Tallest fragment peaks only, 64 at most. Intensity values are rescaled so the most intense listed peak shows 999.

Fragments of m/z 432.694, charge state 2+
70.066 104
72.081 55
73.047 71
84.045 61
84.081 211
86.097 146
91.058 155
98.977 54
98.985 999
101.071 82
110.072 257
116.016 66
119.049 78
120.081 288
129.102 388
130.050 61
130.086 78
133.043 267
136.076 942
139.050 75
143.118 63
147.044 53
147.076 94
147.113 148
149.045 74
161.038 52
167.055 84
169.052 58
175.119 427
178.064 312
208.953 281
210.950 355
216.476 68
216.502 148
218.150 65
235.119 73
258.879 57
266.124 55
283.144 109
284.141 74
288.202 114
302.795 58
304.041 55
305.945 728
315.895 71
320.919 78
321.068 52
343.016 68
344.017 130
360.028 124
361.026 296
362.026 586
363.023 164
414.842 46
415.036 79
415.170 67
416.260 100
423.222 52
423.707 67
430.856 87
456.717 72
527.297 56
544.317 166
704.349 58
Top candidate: C[Carbamidomethyl]C[Carbamidomethyl]AQGLR
Confidence: very likely, 90%
Competing matches: nothing close
Modified residues: carbamidomethylation on C1 and carbamidomethylation on C2; Formula: C32H57N13O11S2; Backbone bonds with an ion: 4 of 6; Stretches of unproven order: A3-G5
Assignments: imm. Q-NH3 = 84.05, imm. L/I = 86.10, imm. Q = 101.07, a1 = 133.04, y1 = 175.12, y2 = 288.20, b2 = 321.07, y5-NH3 = 527.30, y5 = 544.32, y6 = 704.35

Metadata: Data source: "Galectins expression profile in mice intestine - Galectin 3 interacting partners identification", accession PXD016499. The analysed material came from Mus musculus. Recorded for this sample: strain: C57BL/6; material: jejunum enterocytes. Protease used: trypsin. The spectra were recorded with HCD fragmentation.